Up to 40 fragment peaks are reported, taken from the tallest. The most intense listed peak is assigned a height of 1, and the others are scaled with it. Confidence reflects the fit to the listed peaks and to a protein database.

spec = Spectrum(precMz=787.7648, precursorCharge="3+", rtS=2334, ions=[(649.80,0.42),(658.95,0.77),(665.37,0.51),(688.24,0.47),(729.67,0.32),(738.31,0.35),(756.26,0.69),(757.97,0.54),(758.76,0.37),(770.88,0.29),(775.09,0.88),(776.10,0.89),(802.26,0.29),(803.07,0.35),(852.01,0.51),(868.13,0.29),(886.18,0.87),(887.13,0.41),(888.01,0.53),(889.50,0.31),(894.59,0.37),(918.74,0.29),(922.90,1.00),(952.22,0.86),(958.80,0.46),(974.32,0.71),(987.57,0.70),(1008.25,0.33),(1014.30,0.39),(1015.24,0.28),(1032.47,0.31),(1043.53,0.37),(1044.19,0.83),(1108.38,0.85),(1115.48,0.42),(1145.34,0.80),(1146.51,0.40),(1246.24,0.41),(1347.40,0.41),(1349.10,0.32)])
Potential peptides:
#1 IGEDGRLFGSITTKQVAEALQK (99%)
Modifications: none; Chemical formula: C103H173N29O34; Calculated mass: 2360.2700 Da; Error: +1.1 ppm; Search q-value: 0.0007; From protein: Large ribosomal subunit protein bL9 (rplI, A0A2T5III4); Location: 84-105; Protein's organism: Trichococcus patagoniensis; Observed mass: 2360.273 Da; Residues the ladder does not order: I1-D4, G5-S10, A17-E18, Q21-K22
Fragment assignments:
658.95: y6+
665.37: y12++
738.31: b14++
757.97: y7+
802.26: b15++
852.01: b16++
868.13: y8-H2O+
886.18: y8+
887.13: y8+ iso1
952.22: b18++
974.32: y18++
987.57: b19++
1014.30: y9+
1044.19: b20++
1115.48: y10+
1145.34: b11+
1146.51: b11+ iso1
1246.24: b12+
1347.40: b13+

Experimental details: The sample originates from Trichococcus patagoniensis. enzyme=trypsin. For these measurements the instrument was LTQ Orbitrap and fragmentation was done by CID. Fragment masses are of low resolution, good to about 0.5 m/z.